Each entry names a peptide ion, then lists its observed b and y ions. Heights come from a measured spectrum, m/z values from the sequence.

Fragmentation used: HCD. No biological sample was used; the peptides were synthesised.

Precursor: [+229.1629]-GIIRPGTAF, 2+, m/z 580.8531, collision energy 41
Ion at 166.086, int. 370 <y1>
Ion at 237.123, int. 177 <y2>
Ion at 287.192, int. 274 <b1>
Ion at 335.234, int. 242 <b4^2>
Ion at 338.171, int. 16 <y3>
Ion at 395.193, int. 16 <y4>
Ion at 400.276, int. 999 <b2>
Ion at 412.271, int. 16 <b6^2>
Ion at 462.795, int. 97 <b7^2>
Ion at 492.245, int. 548 <y5>
Ion at 498.314, int. 113 <b8^2>
Ion at 513.360, int. 693 <b3>
Ion at 648.346, int. 113 <y6>
Ion at 669.461, int. 48 <b4>
Ion at 761.430, int. 193 <y7>
Ion at 874.515, int. 97 <y8>

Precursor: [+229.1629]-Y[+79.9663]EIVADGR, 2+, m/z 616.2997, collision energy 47
Ion at 175.119, int. 170 <y1>
Ion at 232.140, int. 999 <y2>
Ion at 347.167, int. 40 <y3>
Ion at 418.204, int. 50 <y4>
Ion at 473.200, int. 140 <b1>
Ion at 517.273, int. 30 <y5>
Ion at 602.242, int. 330 <b2>
Ion at 630.357, int. 30 <y6>
Ion at 715.327, int. 140 <b3>
Ion at 759.400, int. 10 <y7>
Ion at 814.395, int. 40 <b4>
Ion at 1000.459, int. 20 <b6>

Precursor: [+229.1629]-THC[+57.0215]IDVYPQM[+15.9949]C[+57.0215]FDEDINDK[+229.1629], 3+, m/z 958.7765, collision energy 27
Ion at 314.657, int. 30 <b3^2>
Ion at 371.199, int. 30 <b4^2>
Ion at 376.276, int. 230 <y1>
Ion at 428.713, int. 539 <b5^2>
Ion at 468.277, int. 40 <b2>
Ion at 478.247, int. 440 <b6^2>
Ion at 491.303, int. 90 <y2>
Ion at 559.779, int. 190 <b7^2>
Ion at 605.346, int. 360 <y3>
Ion at 608.305, int. 40 <b8^2>
Ion at 628.307, int. 50 <b3>
Ion at 672.334, int. 80 <b9^2>
Ion at 718.430, int. 210 <y4>
Ion at 741.392, int. 70 <b4>
Ion at 745.852, int. 80 <b10^2>
Ion at 766.334, int. 50 <y10^2>
Ion at 825.867, int. 50 <b11^2>
Ion at 830.363, int. 20 <y11^2>
Ion at 833.457, int. 190 <y5>
Ion at 856.418, int. 250 <b5>
Ion at 878.890, int. 999 <y12^2>
Ion at 955.487, int. 480 <b6>
Ion at 956.915, int. 60 <b13^2>
Ion at 960.421, int. 160 <y13^2>
Ion at 962.499, int. 170 <y6>
Ion at 1021.436, int. 30 <b14^2>
Ion at 1077.526, int. 200 <y7>
Ion at 1078.950, int. 70 <b15^2>
Ion at 1118.550, int. 949 <b7>
Ion at 1135.492, int. 10 <b16^2>
Ion at 1224.595, int. 110 <y8>
Ion at 1343.661, int. 40 <b9>
Ion at 1384.625, int. 100 <y9>
Ion at 1531.661, int. 30 <y10>
Ion at 1756.772, int. 30 <y12>

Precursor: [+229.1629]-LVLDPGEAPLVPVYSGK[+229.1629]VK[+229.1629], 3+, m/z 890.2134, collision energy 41
Ion at 343.254, int. 559 <b1>
Ion at 376.276, int. 120 <y1>
Ion at 442.323, int. 330 <b2>
Ion at 475.344, int. 60 <y2>
Ion at 488.831, int. 10 <y5^2>
Ion at 555.407, int. 180 <b3>
Ion at 668.424, int. 40 <y8^2>
Ion at 670.434, int. 999 <b4>
Ion at 767.486, int. 20 <b5>
Ion at 824.508, int. 170 <b6>
Ion at 832.602, int. 20 <y3>
Ion at 889.624, int. 30 <y4>
Ion at 953.551, int. 180 <b7>
Ion at 976.656, int. 50 <y5>
Ion at 1024.588, int. 120 <b8>
Ion at 1139.719, int. 40 <y6>
Ion at 1238.787, int. 10 <y7>
Ion at 1335.840, int. 80 <y8>

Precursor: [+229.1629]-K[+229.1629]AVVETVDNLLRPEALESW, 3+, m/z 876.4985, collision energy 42
Ion at 205.097, int. 659 <y1>
Ion at 292.129, int. 410 <y2>
Ion at 294.218, int. 260 <b1^2>
Ion at 329.736, int. 699 <b2^2>
Ion at 379.270, int. 999 <b3^2>
Ion at 428.805, int. 450 <b4^2>
Ion at 493.326, int. 799 <b5^2>
Ion at 543.850, int. 420 <b6^2>
Ion at 587.428, int. 250 <b1>
Ion at 593.384, int. 80 <b7^2>
Ion at 650.897, int. 460 <b8^2>
Ion at 658.465, int. 200 <b2>
Ion at 707.919, int. 350 <b9^2>
Ion at 757.534, int. 180 <b3>
Ion at 764.461, int. 100 <b10^2>
Ion at 821.003, int. 30 <b11^2>
Ion at 831.388, int. 30 <y7>
Ion at 856.602, int. 110 <b4>
Ion at 899.054, int. 40 <b12^2>
Ion at 985.645, int. 100 <b5>
Ion at 987.489, int. 40 <y8>
Ion at 1012.101, int. 100 <b14^2>
Ion at 1047.620, int. 40 <b15^2>
Ion at 1086.692, int. 40 <b6>
Ion at 1100.573, int. 70 <y9>
Ion at 1168.683, int. 30 <b17^2>
Ion at 1185.761, int. 20 <b7>
Ion at 1213.658, int. 30 <y10>
Ion at 1300.788, int. 60 <b8>
Ion at 1327.700, int. 130 <y11>
Ion at 1414.831, int. 20 <b9>
Ion at 1442.727, int. 50 <y12>
Ion at 1541.796, int. 20 <y13>
Ion at 1642.844, int. 20 <y14>
Ion at 1771.886, int. 10 <y15>

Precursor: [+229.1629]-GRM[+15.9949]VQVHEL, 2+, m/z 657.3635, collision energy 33
Ion at 261.145, int. 24 <y2>
Ion at 398.203, int. 475 <y3>
Ion at 409.231, int. 85 <b5^2>
Ion at 443.293, int. 49 <b2>
Ion at 458.765, int. 158 <b6^2>
Ion at 497.272, int. 85 <y4>
Ion at 527.295, int. 889 <b7^2>
Ion at 590.328, int. 49 <b3>
Ion at 591.816, int. 999 <b8^2>
Ion at 689.397, int. 24 <b4>
Ion at 724.399, int. 37 <y6>
Ion at 817.455, int. 73 <b5>
Ion at 916.524, int. 207 <b6>
Ion at 1053.583, int. 24 <b7>